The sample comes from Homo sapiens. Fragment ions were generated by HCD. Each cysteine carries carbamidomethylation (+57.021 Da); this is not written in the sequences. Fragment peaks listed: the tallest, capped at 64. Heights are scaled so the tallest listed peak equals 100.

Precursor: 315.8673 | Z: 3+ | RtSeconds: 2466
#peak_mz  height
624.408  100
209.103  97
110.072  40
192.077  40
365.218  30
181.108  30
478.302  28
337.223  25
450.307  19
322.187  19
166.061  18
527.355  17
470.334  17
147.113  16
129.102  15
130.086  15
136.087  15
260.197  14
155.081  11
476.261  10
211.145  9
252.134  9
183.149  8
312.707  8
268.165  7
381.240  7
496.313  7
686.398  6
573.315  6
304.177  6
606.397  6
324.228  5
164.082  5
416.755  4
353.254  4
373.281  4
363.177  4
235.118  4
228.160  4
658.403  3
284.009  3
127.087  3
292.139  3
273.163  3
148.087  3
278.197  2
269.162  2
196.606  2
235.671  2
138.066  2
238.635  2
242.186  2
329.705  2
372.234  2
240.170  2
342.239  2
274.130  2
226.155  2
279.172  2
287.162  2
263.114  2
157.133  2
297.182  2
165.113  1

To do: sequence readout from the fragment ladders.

Precursor m/z 315.8673, charge 3+, neutral mass 944.580 Da.

y ions, from the C-terminus, starting at water plus a proton (19.018):
y1 147.113: +128.095 = K
y2 260.197: +113.084 = L/I
y3 373.281: +113.084 = L/I
y4 470.334: +97.053 = P
y5 527.355: +57.021 = G
y6 624.408: +97.053 = P
MH+ - last y ion: 321.18 = an open gap

In the b series, reading runs from the N-terminus and begins at a proton (1.007):
b(n) 322.187: +321.180 = an open gap
b(n) 476.261: +154.074 = maybe G + P; order not shown
b(n) 573.315: +97.054 = P
b(n) 686.398: +113.083 = L/I
Beyond the last b ion, up to the whole peptide (MH+, less water): 241.18 = maybe K + L/I; order not shown

Result: (321.180 Da)PGPLLK, incomplete where a mass is shown. Read L as L or I.

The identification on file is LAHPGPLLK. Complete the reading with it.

The gap of 321.180 is LAH, calculated 321.180.
Calculated mass 944.581 Da; observed 944.580 Da.

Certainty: 0.99
What each peak is: 147.113 -> y1 | 260.197 -> y2 | 373.281 -> y3 | 470.334 -> y4 | 235.671 -> y4 2+ | 527.355 -> y5 | 624.408 -> y6 | 312.707 -> y6 2+ | 381.240 -> y7 2+ | 416.755 -> y8 2+ | 322.187 -> b3 | 476.261 -> b5 | 238.635 -> b5 2+ | 573.315 -> b6 | 287.162 -> b6 2+ | 686.398 -> b7 | 129.102 -> y1-H2O | 130.086 -> y1-NH3 | 242.186 -> y2-H2O | 304.177 -> b3-H2O | 157.133 -> a2 | 658.403 -> a7 | 252.134 -> int(PGP) | 268.165 -> int(GPL) | 292.139 -> int(HPG) | 324.228 -> int(PLL) | 363.177 -> int(AHPG) | 365.218 -> int(PGPL) | 478.302 -> int(PGPLL) | 110.072 -> immonium H